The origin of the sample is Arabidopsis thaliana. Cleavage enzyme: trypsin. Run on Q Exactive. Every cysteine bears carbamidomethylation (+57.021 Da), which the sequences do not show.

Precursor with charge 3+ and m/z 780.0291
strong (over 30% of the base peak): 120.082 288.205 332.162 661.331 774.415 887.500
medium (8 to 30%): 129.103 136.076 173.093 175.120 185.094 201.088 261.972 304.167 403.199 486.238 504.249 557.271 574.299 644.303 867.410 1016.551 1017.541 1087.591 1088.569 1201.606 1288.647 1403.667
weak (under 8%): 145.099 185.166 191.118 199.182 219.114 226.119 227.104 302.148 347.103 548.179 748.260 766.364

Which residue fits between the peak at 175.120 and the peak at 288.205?
The residue matching the gap of 113.085 is leucine or isoleucine (L/I), residue mass 113.084.

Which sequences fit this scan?
1. (ac)-AAFATAEACDSNAELISNGDLR (99%)

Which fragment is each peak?
120.08 -> F immonium; 661.33 -> y6; 332.16 -> b3; 288.21 -> y2; 774.42 -> y7; 887.50 -> y8; 403.20 -> b4; 486.24 -> b5-H2O; 1016.55 -> y9; 304.17 -> a3; 574.30 -> y5; 185.09 -> b2; 175.12 -> y1; 557.27 -> b6-H2O; 1087.59 -> y10; 173.09 -> internal-AT; 1288.65 -> y12; 504.25 -> b5; 201.09 -> internal-AE; 644.30 -> y6-NH3; 219.11 -> internal-AF; 145.10 -> internal-AT-CO; 347.10 -> internal-ACD; 191.12 -> internal-AF-CO

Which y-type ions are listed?
y1, y2, y5, y6, y7, y8, y9, y10 and y12.

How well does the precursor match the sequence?
By calculation the m/z is 780.0254, which means an error of +4.8 ppm.

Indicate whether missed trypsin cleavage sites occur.
It has none.

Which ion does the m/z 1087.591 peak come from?
At m/z 1087.591: y10, corresponding to the last 10 residues (AELISNGDLR), charge 1+.